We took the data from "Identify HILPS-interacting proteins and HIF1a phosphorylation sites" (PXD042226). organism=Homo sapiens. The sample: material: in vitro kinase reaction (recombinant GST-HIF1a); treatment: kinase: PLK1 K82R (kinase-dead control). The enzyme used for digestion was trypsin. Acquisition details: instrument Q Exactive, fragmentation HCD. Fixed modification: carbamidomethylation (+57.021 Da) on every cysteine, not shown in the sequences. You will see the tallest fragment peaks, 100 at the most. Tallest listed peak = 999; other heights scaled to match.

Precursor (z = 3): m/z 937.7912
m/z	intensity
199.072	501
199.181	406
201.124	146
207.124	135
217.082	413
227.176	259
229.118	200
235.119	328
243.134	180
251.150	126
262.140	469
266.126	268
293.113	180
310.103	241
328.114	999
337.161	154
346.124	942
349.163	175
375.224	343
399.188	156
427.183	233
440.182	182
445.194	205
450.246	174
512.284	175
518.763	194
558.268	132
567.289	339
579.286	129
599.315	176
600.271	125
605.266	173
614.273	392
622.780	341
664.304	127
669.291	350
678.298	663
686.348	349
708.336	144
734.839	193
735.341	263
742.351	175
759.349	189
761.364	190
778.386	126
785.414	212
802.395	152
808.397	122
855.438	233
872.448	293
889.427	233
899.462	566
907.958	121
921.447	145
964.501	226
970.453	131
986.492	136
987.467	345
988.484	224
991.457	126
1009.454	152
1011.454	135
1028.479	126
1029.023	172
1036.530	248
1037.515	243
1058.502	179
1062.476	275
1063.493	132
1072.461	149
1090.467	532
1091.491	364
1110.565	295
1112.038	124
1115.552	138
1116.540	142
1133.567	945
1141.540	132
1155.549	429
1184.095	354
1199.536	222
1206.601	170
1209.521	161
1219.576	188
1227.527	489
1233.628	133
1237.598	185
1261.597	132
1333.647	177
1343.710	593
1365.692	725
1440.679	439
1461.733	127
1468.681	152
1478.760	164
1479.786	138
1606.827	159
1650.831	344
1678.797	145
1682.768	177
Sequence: unknown